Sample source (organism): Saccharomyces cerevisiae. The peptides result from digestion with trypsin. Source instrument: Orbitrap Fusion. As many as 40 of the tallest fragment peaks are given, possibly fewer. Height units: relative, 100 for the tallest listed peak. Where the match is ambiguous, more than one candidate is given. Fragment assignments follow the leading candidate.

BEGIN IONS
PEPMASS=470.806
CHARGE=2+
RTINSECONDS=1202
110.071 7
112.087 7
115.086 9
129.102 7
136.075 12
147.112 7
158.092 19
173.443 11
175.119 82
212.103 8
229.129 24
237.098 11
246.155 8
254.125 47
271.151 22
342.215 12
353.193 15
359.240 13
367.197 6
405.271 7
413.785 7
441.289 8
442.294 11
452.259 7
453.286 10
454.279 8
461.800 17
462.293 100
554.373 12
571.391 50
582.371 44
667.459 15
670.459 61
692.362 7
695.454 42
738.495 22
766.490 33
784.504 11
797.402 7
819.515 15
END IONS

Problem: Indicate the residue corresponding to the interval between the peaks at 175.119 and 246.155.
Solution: That is a gap of 71.036, so it matches alanine (A) (residue mass 71.037).

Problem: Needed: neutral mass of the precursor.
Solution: 939.597 Da. Working: subtract the proton mass 1.00728 from the m/z, then multiply by 2.

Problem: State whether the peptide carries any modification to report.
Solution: No, none.

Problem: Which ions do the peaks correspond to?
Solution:
112.087  immonium R-NH3
158.092  y1-NH3
175.119  y1
229.129  y2-NH3
246.155  y2
254.125  b2-NH3
271.151  b2
342.215  y3-NH3
353.193  b3-NH3
359.240  y3
405.271  y7-NH3(2+)
413.785  y7(2+)
452.259  b4-NH3
461.800  prec-H2O(2+)
462.293  prec-NH3(2+)
554.373  a5
571.391  y5
582.371  b5
667.459  a6
670.459  y6
695.454  b6
738.495  a7
766.490  b7

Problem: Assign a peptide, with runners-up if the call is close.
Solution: NRVVILAR
Assignment confidence: 99%

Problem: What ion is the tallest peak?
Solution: Peak m/z 462.293 -> prec-NH3(2+): the whole peptide after loss of ammonia.

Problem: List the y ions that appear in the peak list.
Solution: y1, y2, y3, y5, y6 and y7.

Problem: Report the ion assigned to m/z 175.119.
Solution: What appears at m/z 175.119 is y1, namely the last residue (R), charge 1+.